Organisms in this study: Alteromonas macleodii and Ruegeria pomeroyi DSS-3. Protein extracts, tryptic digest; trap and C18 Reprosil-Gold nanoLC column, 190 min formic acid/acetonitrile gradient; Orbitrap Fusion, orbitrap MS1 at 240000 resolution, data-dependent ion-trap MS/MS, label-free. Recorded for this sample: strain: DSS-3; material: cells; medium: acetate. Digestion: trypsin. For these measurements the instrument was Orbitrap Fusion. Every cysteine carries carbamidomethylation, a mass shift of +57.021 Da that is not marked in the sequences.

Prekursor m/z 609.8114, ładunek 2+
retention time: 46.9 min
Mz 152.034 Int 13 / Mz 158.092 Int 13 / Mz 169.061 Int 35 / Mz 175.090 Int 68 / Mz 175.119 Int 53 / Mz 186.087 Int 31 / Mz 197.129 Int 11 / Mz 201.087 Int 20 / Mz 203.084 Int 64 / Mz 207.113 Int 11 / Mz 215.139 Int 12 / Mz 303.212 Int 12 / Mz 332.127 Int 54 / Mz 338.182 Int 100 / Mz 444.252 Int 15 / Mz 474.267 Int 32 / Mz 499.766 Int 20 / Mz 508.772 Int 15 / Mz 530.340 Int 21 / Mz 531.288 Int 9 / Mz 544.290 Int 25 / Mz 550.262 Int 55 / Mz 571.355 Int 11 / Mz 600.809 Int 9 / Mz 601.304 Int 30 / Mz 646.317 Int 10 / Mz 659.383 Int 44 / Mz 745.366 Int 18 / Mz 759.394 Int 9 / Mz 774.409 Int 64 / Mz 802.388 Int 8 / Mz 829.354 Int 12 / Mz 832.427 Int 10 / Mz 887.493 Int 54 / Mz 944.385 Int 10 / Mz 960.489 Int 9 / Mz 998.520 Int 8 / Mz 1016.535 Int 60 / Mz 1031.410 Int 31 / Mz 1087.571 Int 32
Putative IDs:
1. MAELDEQVRK	0.99
Mods: none
Formula: C50H87N15O18S
Precursor mass error: +0.7 ppm
Bond coverage: 7 of 9
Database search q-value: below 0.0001
Protein match: Isoleucine--tRNA ligase (ileS, Q5LNR7)
Position in protein: 739-748
Precursor neutral mass: 1217.608 Da
Residues whose order the peaks leave open: Q7-V8, R9-K10
Peak labels: a2 175.09, b2 203.08, y6 774.41, y8 1016.54, b3 332.13, y7 887.49, y5 659.38, y9 1087.57, y9++ 544.29, y4 530.34, y8-H2O++ 499.77, int. AE 201.09, y7++ 444.25, y8++ 508.77, y2 303.21, prec-H2O++ 600.81, y8-H2O 998.52